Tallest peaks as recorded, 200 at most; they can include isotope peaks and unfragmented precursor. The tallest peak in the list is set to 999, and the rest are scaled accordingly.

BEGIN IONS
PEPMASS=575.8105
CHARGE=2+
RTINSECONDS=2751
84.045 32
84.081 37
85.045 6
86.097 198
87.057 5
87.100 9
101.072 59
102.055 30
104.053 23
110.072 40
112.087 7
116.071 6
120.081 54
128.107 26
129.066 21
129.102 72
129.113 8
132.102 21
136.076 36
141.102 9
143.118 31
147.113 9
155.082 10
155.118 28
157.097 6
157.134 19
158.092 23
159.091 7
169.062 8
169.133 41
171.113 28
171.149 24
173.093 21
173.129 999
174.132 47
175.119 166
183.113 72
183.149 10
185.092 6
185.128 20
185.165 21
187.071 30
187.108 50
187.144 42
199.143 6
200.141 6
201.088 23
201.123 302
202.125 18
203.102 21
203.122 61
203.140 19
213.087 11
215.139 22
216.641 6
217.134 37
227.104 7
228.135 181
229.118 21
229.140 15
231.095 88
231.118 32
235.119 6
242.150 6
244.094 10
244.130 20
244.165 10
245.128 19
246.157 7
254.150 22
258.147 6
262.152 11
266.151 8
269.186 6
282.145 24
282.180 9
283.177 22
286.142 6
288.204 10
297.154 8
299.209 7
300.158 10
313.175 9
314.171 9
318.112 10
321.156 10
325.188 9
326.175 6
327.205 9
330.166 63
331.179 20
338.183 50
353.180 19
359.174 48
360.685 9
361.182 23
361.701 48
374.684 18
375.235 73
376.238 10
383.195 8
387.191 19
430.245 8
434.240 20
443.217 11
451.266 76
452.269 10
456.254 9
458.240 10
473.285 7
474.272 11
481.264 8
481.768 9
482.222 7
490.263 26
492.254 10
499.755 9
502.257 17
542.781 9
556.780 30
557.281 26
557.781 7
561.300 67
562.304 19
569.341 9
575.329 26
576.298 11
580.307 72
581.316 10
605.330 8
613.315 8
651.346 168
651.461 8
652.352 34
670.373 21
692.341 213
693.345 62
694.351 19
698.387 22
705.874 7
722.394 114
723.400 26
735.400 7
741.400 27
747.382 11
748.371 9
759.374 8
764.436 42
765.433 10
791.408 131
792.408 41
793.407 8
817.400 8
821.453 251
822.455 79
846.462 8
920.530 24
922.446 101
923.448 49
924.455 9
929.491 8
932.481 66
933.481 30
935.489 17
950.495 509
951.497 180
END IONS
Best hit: TVEGLAELYR - 0.99
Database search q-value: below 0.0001
Source protein: Adenosine deaminase (FRAAL1027, Q0RRX3)
Observed mass: 1149.606 Da
Interpreted peaks:
84.045  immonium E-H2O
86.097  immonium L/I
87.100  immonium L/I iso1
102.055  immonium E
112.087  immonium R-NH3
129.113  immonium R
136.076  immonium Y
143.118  GL-CO internal
157.134  LA-CO internal
158.092  y1-NH3
169.062  EG-H2O internal
171.113  GL internal
173.093  AE-CO internal
173.129  a2
174.132  a2 iso1
175.119  y1
183.113  b2-H2O
185.128  LA internal
187.071  EG internal
201.088  AE internal
201.123  b2
202.125  b2 iso1
229.118  VE internal
242.150  GLA internal
282.145  EGL-H2O internal
286.142  VEG internal
300.158  EGL internal
314.171  LAE internal
321.156  y2-NH3
326.175  y5²⁺
330.166  b3
338.183  y2
387.191  b4
434.240  y3-NH3
451.266  y3
452.269  y3 iso1
580.307  y4
581.316  y4 iso1
651.346  y5
652.352  y5 iso1
764.436  y6
765.433  y6 iso1
821.453  y7
822.455  y7 iso1
932.481  y8-H2O
933.481  y8-H2O iso1
950.495  y8
951.497  y8 iso1
Likely interfering peptide: GAVMVMADLSR, charge 2, m/z 575.29; its peaks: b2 129.066, b3 228.135, y2 262.152, b4 359.174, y3 375.235, b5 458.240, y4 490.263, y5 561.300, y6 692.341, y7 791.408, y8 922.446

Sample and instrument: The sample was sourced from Frankia alni ACN14a. Digestion enzyme: trypsin. Acquired on Q Exactive.